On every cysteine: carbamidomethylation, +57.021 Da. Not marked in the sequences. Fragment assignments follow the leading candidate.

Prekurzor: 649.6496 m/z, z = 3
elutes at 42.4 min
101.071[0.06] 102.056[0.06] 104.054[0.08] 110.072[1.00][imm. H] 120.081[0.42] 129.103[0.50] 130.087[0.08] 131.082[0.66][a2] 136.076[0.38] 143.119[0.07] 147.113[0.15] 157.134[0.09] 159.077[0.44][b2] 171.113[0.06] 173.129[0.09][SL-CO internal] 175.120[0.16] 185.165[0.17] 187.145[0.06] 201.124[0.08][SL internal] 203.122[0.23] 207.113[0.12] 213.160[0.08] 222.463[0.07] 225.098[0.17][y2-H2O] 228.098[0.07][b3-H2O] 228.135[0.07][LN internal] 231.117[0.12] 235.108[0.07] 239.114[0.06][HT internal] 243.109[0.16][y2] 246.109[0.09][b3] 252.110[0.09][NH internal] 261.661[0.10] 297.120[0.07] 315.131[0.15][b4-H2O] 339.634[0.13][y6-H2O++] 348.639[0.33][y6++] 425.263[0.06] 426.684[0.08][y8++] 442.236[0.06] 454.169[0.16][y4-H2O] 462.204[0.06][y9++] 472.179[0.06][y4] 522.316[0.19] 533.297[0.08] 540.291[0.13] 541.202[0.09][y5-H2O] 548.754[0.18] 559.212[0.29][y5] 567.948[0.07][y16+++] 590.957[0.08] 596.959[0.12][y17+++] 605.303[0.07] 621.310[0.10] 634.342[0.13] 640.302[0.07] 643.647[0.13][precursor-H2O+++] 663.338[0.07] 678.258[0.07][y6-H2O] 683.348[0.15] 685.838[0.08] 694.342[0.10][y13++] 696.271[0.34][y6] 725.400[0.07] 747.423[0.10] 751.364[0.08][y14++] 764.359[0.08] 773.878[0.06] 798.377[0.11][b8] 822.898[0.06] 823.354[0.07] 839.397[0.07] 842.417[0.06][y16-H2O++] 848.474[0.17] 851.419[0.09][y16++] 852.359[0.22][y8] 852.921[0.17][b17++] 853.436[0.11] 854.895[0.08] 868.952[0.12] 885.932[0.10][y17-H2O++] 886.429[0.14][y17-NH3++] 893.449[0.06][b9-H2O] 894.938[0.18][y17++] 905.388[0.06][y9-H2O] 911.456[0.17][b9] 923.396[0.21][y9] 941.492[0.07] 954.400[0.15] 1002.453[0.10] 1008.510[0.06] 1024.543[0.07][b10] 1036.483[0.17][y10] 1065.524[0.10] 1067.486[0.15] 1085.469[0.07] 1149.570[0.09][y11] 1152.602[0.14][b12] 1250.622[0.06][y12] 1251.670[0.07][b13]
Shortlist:
1. SASSLNHTILAGVHSNDHS: secure
Molecular formula: C80H127N27O30; Intensity explained: 54%; Backbone bonds with an ion: 14 of 18; From protein: Lysophosphatidic acid receptor 1 (LPAR1, Q92633); Organism: Homo sapiens

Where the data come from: Source organism: Homo sapiens. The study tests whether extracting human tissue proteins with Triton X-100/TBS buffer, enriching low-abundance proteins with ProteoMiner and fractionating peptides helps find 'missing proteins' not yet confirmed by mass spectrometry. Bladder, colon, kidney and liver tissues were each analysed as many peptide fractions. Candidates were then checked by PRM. Recorded for this sample: material: bladder tissue; method: LC-MS/MS, Q Exactive HF. The spectra were recorded with HCD fragmentation.